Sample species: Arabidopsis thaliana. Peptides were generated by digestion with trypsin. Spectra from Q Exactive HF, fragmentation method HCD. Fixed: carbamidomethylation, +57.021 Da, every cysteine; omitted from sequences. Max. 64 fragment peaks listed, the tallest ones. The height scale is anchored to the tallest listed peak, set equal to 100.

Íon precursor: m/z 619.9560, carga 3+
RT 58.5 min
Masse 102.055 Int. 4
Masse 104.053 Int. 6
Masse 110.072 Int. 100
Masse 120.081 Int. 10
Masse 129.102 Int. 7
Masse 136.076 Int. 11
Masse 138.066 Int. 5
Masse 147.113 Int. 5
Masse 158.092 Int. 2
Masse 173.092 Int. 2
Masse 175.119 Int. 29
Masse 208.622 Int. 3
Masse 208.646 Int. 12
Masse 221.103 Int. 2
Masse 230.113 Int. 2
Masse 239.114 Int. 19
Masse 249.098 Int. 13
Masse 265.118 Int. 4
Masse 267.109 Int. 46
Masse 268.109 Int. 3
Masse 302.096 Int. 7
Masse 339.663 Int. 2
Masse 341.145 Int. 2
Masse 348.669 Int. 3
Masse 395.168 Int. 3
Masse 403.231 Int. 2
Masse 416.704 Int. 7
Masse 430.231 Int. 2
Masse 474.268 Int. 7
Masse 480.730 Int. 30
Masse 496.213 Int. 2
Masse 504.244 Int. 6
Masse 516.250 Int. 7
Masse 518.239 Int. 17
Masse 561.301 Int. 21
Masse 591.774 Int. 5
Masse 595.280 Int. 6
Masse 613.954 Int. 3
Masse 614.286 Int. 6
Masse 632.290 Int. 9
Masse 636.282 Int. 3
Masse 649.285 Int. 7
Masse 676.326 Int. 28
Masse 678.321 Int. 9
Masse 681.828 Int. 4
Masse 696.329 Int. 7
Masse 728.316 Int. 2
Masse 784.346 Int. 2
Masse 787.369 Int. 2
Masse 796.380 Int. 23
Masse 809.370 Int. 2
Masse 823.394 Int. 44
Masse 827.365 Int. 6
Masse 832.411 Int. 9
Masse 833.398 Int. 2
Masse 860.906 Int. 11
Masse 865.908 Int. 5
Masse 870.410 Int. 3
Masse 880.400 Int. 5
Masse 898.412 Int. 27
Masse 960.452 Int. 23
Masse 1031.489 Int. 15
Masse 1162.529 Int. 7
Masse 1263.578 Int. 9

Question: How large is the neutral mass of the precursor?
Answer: Neutral mass = 3 × (m/z − 1.00728) = 1856.846 Da.

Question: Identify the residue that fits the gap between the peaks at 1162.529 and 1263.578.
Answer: A residue mass of 101.048, that of threonine (T), matches the observed gap of 101.049.

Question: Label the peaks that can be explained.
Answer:
imm. E: 102.055
imm. M: 104.053
imm. H: 110.072
imm. F: 120.081
y1-NH3: 158.092
internal AT: 173.092
y1: 175.119
internal GAT: 230.113
a2: 239.114
b2-H2O: 249.098
b2: 267.109
b7-H2O++: 339.663
b7++: 348.669
b4: 395.168
y3: 403.231
y4: 474.268
y8++: 480.730
b5: 496.213
y9++: 516.250
b10++: 518.239
y5: 561.301
b11++: 591.774
b6: 595.280
prec-H2O+++: 613.954
prec-NH3+++: 614.286
y11++: 632.290
b12++: 649.285
y6: 676.326
b7-H2O: 678.321
y12++: 681.828
b7: 696.329
b14++: 728.316
y15-H2O++: 787.369
y15++: 796.380
y7: 823.394
b8: 827.365
y16++: 860.906
a9: 870.410
b9-H2O: 880.400
b9: 898.412
y8: 960.452
y9: 1031.489
y10: 1162.529
y11: 1263.578

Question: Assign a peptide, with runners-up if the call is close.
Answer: HEGATVTMAHFDSAIDR (99%)

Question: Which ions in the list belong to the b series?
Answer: b2, b4, b5, b6, b7, b8, b9, b10, b11, b12 and b14.

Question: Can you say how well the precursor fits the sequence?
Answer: Calculated m/z: 619.9565; error: -0.7 ppm.